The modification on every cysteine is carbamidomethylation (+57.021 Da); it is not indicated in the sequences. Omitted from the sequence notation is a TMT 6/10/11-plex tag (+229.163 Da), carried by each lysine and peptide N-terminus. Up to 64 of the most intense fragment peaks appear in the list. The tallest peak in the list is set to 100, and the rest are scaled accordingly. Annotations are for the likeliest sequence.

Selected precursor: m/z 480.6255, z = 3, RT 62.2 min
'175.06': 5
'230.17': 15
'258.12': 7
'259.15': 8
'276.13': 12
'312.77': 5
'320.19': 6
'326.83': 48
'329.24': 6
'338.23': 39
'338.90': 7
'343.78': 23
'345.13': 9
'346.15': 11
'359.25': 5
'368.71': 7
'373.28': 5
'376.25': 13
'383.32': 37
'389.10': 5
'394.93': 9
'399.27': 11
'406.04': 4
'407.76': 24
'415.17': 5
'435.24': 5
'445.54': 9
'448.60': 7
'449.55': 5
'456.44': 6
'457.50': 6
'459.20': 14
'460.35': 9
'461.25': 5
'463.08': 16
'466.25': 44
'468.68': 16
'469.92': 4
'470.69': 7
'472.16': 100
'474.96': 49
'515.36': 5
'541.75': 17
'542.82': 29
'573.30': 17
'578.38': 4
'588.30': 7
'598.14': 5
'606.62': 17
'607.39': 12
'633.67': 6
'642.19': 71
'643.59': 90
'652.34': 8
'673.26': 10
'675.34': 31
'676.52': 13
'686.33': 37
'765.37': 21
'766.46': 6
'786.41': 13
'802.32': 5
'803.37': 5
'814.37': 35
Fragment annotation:
b4++: 326.83
y4++: 338.23
y1+: 376.25
b5++: 383.32
y5++: 394.93
y2-H2O+: 459.20
y6++: 463.08
prec-H2O+++: 474.96
b3+: 515.36
y8++: 541.75
y3+: 578.38
b4+: 652.34
y4+: 675.34
y4+ iso1: 676.52
b5+: 765.37
b5+ iso1: 766.46
Best hit: EGVHLPTTK [98%]
Mods: only the fixed ones; Molecular formula: C59[13C]8H112N14[15N]2O18; Monoisotopic mass: 1438.8550 Da; Bonds covered: 6 of 8; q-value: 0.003; Species: Homo sapiens; Measured neutral mass: 1438.855 Da

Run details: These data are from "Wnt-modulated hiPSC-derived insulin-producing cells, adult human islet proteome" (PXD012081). Biological source: Homo sapiens. Conditions of this sample: run type: fraction series; material: hiPSC-derived pancreatic endocrine cells and adult pancreatic islets (mixed in TMT pool); extract: basic pH reversed-phase peptide fraction. Proteins were cut into peptides with trypsin. Note that the data were acquired on Orbitrap Fusion with CID fragmentation. MS2 resolution: low (0.5 m/z tolerance).